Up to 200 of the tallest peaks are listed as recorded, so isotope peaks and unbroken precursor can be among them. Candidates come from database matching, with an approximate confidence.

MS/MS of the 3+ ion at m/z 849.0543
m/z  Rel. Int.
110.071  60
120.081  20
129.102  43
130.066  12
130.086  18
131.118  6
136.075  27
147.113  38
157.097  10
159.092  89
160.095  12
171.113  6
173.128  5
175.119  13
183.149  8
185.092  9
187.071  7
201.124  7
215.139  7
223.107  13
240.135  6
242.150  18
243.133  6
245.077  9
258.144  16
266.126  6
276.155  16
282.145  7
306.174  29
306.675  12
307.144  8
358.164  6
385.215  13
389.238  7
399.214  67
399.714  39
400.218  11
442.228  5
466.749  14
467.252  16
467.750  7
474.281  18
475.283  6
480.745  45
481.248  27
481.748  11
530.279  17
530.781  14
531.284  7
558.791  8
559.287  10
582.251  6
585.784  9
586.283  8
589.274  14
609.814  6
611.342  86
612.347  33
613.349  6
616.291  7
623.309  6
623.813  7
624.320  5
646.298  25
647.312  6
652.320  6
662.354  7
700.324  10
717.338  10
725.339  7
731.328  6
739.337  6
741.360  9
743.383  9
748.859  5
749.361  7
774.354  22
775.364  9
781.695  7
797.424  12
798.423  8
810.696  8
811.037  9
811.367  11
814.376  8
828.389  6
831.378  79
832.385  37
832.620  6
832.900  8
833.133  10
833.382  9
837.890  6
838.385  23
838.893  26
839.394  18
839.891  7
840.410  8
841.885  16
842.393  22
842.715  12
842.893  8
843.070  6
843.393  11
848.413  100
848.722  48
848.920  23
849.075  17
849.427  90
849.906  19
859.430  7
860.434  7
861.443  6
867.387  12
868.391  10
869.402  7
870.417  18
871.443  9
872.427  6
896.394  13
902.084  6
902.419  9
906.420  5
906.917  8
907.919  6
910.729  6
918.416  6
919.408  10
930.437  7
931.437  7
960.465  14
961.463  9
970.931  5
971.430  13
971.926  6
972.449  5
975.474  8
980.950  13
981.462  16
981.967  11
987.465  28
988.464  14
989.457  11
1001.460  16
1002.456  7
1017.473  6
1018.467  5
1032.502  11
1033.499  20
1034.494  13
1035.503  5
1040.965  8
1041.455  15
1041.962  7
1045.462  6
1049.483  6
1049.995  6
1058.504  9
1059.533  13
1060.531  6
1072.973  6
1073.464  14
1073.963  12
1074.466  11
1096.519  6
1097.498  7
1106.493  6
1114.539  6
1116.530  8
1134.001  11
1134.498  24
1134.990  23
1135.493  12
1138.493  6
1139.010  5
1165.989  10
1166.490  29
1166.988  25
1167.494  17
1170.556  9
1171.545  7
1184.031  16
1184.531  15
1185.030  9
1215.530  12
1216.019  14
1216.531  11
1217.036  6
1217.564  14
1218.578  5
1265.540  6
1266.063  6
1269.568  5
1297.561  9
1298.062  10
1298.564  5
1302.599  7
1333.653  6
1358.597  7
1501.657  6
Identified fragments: 147.113 y1, 307.144 y2, 589.274 y6, 646.298 y7, 717.338 y8, 774.354 y9, 831.378 y10, 930.437 y11, 987.465 y12, 1058.504 y13, 838.385 y18²⁺, 811.367 y25³⁺, 242.150 b2, 442.228 b4, 870.417 b8, 1001.460 b9, 1114.539 b10, 1358.597 b12, 129.102 y1-H2O, 130.086 y1-NH3, 652.320 b6-H2O, 1096.519 b10-H2O, 775.364 y9 13C, 832.385 y10 13C, 838.893 y18²⁺ 13C, 839.394 y18²⁺ 13C2, 839.891 y18²⁺ 13C3, 931.437 y11 13C, 988.464 y12 13C, 1002.456 b9 13C
Ranked matches: {"LQEALDAEMLEDEAGVGGAGPGGAC[Carbamidomethyl]K": 0.99}
Elemental formula: C104H169N29O41S2 | Precursor mass error: -2.4 ppm | Explained intensity: 19% | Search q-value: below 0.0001 | Residues whose order the peaks leave open: E3-A4, L5-E8, E11-D12, P21-A24
Looks chimeric with: RAFVHWYVGEGM[Oxidation]EEGEFSEAREDMAALEK (4+, m/z 848.14): 276.155 y2, 389.238 y3, 474.281 b4, 611.342 b5, 662.354 y6, 797.424 b6, 906.420 y8

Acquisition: The study covers Homo sapiens and Mus musculus. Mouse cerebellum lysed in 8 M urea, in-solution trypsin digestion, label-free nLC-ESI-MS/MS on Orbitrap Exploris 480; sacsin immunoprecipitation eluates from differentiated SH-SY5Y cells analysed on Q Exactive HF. Conditions of this sample: strain: C57BL/6; material: cerebellum; genotype: wild type; extract: whole tissue lysate (8 M urea); method: Orbitrap Exploris 480. Digestion enzyme: trypsin. Frag. method: HCD.